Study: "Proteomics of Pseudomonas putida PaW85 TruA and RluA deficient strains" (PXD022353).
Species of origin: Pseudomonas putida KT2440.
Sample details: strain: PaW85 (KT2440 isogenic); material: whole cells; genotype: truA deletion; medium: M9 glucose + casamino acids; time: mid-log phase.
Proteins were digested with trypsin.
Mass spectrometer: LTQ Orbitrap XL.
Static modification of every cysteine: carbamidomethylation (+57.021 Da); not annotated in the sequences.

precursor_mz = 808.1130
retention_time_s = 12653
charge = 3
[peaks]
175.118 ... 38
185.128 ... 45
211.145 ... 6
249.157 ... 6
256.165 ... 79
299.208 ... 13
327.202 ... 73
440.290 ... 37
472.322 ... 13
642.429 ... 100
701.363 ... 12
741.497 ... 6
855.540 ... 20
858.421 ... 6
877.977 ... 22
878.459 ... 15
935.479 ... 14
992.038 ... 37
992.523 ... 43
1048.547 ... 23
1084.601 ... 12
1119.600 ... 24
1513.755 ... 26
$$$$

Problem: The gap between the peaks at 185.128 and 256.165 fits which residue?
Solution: That is a gap of 71.037, so it matches alanine (A) (residue mass 71.037).

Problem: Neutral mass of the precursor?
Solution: Computed: 2421.317 Da. Method: (m/z − 1.00728) × 3.

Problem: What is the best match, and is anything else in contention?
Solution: ALAAIIDLKGDNEDQNVGIALLR (firm, 99%)

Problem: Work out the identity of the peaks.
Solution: y1 = 175.12, b2 = 185.13, b3 = 256.17, a4 = 299.21, b4 = 327.20, b5 = 440.29, y4 = 472.32, y6 = 642.43, y7 = 741.50, y8 = 855.54, y16(2+) = 877.98, y17(2+) = 935.48, y18(2+) = 992.04, y21(2+) = 1119.60, y14 = 1513.76

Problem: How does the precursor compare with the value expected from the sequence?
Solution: Theory gives m/z 808.1149; the error is then -2.3 ppm.